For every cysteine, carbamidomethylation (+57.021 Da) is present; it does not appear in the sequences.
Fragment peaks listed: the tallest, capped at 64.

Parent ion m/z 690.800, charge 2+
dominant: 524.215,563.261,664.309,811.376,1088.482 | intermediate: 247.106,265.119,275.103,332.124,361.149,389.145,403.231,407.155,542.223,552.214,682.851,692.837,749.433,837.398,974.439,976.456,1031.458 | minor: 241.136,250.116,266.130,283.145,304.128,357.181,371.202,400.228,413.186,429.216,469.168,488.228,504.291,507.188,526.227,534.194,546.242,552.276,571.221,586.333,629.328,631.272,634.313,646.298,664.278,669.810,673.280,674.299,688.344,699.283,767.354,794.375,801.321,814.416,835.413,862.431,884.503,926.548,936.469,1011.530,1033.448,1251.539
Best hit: EYGGYFTCLDR
Conf.: confident
Lower-ranked matches: none
PTMs: only the fixed ones | Theoretical neutral mass: 1379.5816 Da | Cleavages seen: 8 of 10 | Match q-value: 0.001 | Cleavage: one end was not made by the enzyme
Ions assigned:
y5+ 664.31
y6+ 811.38
y9+ 1088.48
y4+ 563.26
y7+ 974.44
a2+ 265.12
y8+ 1031.46
b4-H2O+ 389.15
b3-H2O+ 332.12
b2-H2O+ 275.10
b5-H2O+ 552.21
b4+ 407.16
y3+ 403.23
y10+ 1251.54
b6-H2O+ 699.28
y5-H2O+ 646.30

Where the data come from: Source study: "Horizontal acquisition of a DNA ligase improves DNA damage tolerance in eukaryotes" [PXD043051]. The analysed material came from Adineta vaga. Sample details: material: whole animal soluble protein extract. Digestion of the proteins employed trypsin. The instrument used was timsTOF Pro.